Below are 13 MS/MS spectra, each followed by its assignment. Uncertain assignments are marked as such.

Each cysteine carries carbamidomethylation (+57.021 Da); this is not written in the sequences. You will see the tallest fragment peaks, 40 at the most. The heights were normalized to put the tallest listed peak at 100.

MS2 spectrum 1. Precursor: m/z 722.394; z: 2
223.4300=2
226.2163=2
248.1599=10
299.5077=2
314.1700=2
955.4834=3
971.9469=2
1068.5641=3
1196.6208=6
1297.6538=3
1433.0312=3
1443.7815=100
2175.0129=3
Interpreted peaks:
y2 248.1599
b3 314.1700
b8 955.4834
b9 1068.5641
b10 1196.6208
precursor 1443.7815
Suggested sequence: ALEQIERDIQTK
Match probability: 90%
Calculated mass: 1442.7729 Da
Matched intensity: 88%
Bond coverage: 4 of 11
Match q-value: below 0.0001
Protein match: Uncharacterized protein (NVIE_007860, A0A060HI81)
Position in protein: 119-130

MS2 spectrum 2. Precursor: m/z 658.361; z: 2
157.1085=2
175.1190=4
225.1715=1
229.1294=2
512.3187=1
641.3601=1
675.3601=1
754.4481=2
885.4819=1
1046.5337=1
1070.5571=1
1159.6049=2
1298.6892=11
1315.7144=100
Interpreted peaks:
y1-18 157.1085
y1 175.1190
y2-17 229.1294
b4 512.3187
b5 641.3601
y6 675.3601
b6 754.4481
b7 885.4819
y9 1046.5337
b9 1070.5571
y10 1159.6049
precursor 1315.7144
Suggested sequence: RIIEEIMGQAR
Match probability: 90%
Calculated mass: 1314.7078 Da
Matched intensity: 91%
Bond coverage: 8 of 10
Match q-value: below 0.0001
Protein match: RNA-binding protein (NVIE_028470, A0A060HUK8)
Position in protein: 97-107

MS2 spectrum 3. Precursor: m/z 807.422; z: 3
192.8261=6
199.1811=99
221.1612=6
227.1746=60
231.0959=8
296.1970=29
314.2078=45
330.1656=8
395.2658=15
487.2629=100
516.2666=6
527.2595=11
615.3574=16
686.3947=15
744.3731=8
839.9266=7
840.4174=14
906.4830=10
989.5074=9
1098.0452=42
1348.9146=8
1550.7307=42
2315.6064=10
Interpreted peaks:
a2 199.1811
b2 227.1746
int TE 231.0959
b3-18 296.1970
b3 314.2078
int VTE 330.1656
b4-18 395.2658
y5 487.2629
y10^2 527.2595
y6 615.3574
y7 686.3947
y9 906.4830
y15 1550.7307
Suggested sequence: LLSVTEVKPGDEVM(ox)GYAKPASGR
Match probability: 90%
Calculated mass: 2419.2417 Da
Matched intensity: 80%
Bond coverage: 8 of 22
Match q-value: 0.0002
Protein match: 3-dehydroquinate synthase (aroB, A0A060HMI7)
Position in protein: 332-354

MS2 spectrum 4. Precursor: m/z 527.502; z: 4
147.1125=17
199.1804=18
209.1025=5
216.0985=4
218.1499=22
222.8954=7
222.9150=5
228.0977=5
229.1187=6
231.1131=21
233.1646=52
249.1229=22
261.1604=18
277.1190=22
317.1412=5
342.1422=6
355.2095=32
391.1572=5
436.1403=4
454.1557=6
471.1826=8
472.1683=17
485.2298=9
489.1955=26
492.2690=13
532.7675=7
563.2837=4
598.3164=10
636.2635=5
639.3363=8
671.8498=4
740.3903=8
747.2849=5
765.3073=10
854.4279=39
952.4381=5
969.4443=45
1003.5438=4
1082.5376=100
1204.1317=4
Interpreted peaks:
y1 147.1125
int HA 209.1025
int TN 216.0985
y2 218.1499
b3-18 228.0977
int LD 229.1187
int TF-18 231.1131
int FI-28 233.1646
int TF 249.1229
int FI 261.1604
int EF 277.1190
b4-18 342.1422
y3 355.2095
b5-18 471.1826
b5-17 472.1683
y8^2 485.2298
b5 489.1955
y4 492.2690
y9-18^2 532.7675
y10^2 598.3164
b6 636.2635
y5 639.3363
y11^2 671.8498
y6 740.3903
b7 765.3073
y7 854.4279
y8-17 952.4381
y9 1082.5376
Suggested sequence: SGTNEFEFILDNTFHHAK
Match probability: 99%
Calculated mass: 2105.9807 Da
Matched intensity: 82%
Bond coverage: 13 of 17
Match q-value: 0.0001
Protein match: Biotin carboxyl carrier protein of putative acetyl-CoA/ propionyl-CoA carboxylase (accA, A0A060HPY2)
Position in protein: 41-58

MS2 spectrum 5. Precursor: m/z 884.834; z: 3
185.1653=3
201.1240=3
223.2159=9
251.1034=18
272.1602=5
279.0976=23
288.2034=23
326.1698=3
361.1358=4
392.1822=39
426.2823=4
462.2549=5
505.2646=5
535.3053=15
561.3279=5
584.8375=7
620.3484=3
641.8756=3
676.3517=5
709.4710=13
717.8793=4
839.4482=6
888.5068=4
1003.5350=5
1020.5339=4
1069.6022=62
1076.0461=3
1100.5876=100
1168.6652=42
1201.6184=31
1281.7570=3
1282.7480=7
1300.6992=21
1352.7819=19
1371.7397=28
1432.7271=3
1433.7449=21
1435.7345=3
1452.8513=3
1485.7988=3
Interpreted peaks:
int IS 201.1240
y5-18^2 272.1602
int PDL 326.1698
int SASD 361.1358
b4 426.2823
y4 462.2549
b11^2 535.3053
y5 561.3279
b12^2 584.8375
y6 676.3517
b7 709.4710
y8 888.5068
y9 1003.5350
y20-17^2 1020.5339
b11 1069.6022
y10 1100.5876
b12 1168.6652
y11 1201.6184
b13 1281.7570
y12 1300.6992
b14 1352.7819
y13 1371.7397
Suggested sequence: GRLVGIISASDVIAVTPDLVDVVSEK
Match probability: 99%
Calculated mass: 2651.4745 Da
Matched intensity: 69%
Bond coverage: 13 of 25
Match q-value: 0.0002
Protein match: Putative signal-transduction protein (NVIE_022870, A0A060HTX1)
Position in protein: 124-149

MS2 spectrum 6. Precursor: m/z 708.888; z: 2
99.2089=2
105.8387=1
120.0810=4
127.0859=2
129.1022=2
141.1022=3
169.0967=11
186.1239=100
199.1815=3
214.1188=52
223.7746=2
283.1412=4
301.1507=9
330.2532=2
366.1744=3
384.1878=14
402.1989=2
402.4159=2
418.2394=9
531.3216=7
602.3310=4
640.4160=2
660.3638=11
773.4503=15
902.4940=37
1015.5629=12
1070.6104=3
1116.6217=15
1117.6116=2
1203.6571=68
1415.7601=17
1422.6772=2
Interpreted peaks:
a2 186.1239
b2 214.1188
b3-18 283.1412
b3 301.1507
b4-18 384.1878
b4 402.1989
y3 418.2394
y4 531.3216
y10^2 602.3310
y5 660.3638
y6 773.4503
y7 902.4940
y8 1015.5629
y9 1116.6217
y10 1203.6571
Suggested sequence: NVSTIEIEIRKD
Match probability: 99%
Calculated mass: 1415.7620 Da
Matched intensity: 86%
Bond coverage: 8 of 11
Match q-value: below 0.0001
Protein match: DNA/RNA-binding protein Alba (albA2, A0A060HN46)
Position in protein: 99-110

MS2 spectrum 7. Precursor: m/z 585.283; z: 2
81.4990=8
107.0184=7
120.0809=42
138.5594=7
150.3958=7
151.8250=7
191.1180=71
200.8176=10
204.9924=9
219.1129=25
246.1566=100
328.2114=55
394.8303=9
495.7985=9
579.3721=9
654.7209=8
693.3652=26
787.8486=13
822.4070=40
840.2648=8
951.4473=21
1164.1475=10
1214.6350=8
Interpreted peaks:
imm F 120.0809
a2 191.1180
b2 219.1129
y2 246.1566
y6 693.3652
y7 822.4070
y8 951.4473
Suggested sequence: AFEEGFKDAR
Match probability: 90%
Calculated mass: 1168.5513 Da
Matched intensity: 64%
Bond coverage: 4 of 9
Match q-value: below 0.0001
Protein match: Uncharacterized protein (NVIE_013660, A0A060HJZ5)
Position in protein: 203-212

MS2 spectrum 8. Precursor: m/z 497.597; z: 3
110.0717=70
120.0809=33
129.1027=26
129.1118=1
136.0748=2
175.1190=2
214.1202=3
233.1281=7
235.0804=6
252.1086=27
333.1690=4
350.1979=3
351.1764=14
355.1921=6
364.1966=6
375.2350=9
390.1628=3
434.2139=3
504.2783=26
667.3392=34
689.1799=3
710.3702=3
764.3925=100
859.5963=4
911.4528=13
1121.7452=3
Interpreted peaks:
imm H 110.0717
imm F 120.0809
imm R 129.1118
imm Y 136.0748
y1 175.1190
int NV 214.1202
b2-17 235.0804
b2 252.1086
b3-18 333.1690
b3 351.1764
b6-18^2 355.1921
b6^2 364.1966
y3 375.2350
int PYE 390.1628
b4-18 434.2139
y4 504.2783
y5 667.3392
y6 764.3925
y7 911.4528
Suggested sequence: HNVTKFPYEISR
Match probability: 99%
Calculated mass: 1489.7678 Da
Matched intensity: 88%
Bond coverage: 8 of 11
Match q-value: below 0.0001
Protein match: 4-hydroxybutyryl-CoA dehydratase (NVIE_017160, A0A060HL93)
Position in protein: 368-379

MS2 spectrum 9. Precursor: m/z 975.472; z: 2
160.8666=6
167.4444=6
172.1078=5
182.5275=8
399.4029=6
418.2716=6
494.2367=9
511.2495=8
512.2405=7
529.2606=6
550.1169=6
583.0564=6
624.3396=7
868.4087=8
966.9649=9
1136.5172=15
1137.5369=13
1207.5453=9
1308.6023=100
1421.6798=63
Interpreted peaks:
a2 172.1078
b5-18 511.2495
b5-17 512.2405
b5 529.2606
b6-18 624.3396
y7 868.4087
precursor-17^2 966.9649
y9 1136.5172
y10 1207.5453
y11 1308.6023
y12 1421.6798
Suggested sequence: QADTLITAHMSVYNETR
Match probability: 90%
Calculated mass: 1948.9313 Da
Matched intensity: 78%
Bond coverage: 5 of 16
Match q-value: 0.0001
Protein match: Acetylornithine and succinylornithine aminotransferase (argD1, A0A060HL43)
Position in protein: 61-77

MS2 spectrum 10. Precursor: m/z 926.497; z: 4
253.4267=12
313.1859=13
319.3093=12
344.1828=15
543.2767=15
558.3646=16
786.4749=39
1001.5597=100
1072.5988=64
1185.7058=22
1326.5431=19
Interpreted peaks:
b3 313.1859
int LTE 344.1828
b5 543.2767
y5 558.3646
y7 786.4749
y9 1001.5597
y10 1072.5988
Suggested sequence: AQLTELGFDPAIFDKSRSEVEAILASQDIINLAK
Match probability: 60%

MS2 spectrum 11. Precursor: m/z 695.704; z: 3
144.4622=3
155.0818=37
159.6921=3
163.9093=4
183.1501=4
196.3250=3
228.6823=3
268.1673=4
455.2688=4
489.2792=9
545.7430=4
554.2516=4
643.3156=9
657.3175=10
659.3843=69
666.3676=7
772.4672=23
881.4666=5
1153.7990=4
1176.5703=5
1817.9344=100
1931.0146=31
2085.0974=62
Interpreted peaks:
b2 155.0818
b3 268.1673
y9^2 455.2688
y5 489.2792
b12^2 657.3175
y7 659.3843
y12^2 666.3676
y8 772.4672
b11 1176.5703
y17 1817.9344
y18 1931.0146
precursor 2085.0974
Suggested sequence: GPLGSNLDRHEHIGLGSIGR
Match probability: 90%
Calculated mass: 2084.0875 Da
Matched intensity: 88%
Bond coverage: 7 of 19
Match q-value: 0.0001
Protein match: Probable endonuclease 4 (nfo, A0A060HHG5)
Position in protein: 227-246

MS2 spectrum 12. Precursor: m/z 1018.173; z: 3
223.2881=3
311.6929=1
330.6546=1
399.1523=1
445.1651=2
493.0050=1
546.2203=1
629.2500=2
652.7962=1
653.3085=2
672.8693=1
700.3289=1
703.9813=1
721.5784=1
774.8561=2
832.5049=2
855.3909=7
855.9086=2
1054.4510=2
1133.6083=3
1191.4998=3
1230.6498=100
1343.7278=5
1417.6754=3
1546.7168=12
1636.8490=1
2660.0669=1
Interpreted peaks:
int PGED 399.1523
b3 445.1651
b4 546.2203
b5-18 629.2500
b10^2 652.7962
b11-18^2 700.3289
y7 832.5049
b13^2 855.3909
b8 1054.4510
y10 1133.6083
b9 1191.4998
y11 1230.6498
y12 1343.7278
b11 1417.6754
b12 1546.7168
Suggested sequence: FCHTTPFYHLLEYIPGEDFVQIGIR
Match probability: 90%
Calculated mass: 3051.4953 Da
Matched intensity: 89%
Bond coverage: 11 of 24
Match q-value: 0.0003
Protein match: Putative agmatinase (NVIE_016870, A0A060HS16)
Position in protein: 126-150

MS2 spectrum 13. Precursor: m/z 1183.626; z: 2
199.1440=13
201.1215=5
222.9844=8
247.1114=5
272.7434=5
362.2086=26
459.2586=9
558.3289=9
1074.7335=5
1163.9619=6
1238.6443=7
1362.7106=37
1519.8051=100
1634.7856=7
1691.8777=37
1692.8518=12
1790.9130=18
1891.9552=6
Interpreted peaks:
b2 199.1440
int TV 201.1215
b3 362.2086
b5-18 558.3289
y9 1238.6443
y12 1519.8051
y14 1691.8777
y15 1790.9130
y16 1891.9552
Suggested sequence: VVYLTVGDPALYSTWIYIHR
Match probability: 90%
Calculated mass: 2365.2471 Da
Matched intensity: 70%
Bond coverage: 7 of 19
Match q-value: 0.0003
Protein match: Precorrin-2 C20-methyltransferase (cobI, A0A060HRG9)
Position in protein: 92-111

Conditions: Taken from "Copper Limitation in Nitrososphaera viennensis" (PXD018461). The sample was prepared from Nitrososphaera viennensis EN76. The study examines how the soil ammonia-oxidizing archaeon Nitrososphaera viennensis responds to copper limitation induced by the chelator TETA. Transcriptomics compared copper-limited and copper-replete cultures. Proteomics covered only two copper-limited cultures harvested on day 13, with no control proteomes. Digestion of the proteins employed trypsin. MS used: Q Exactive Plus. These are deconvoluted peaks, so an ion of higher charge, the precursor included, can appear at its 1+ m/z.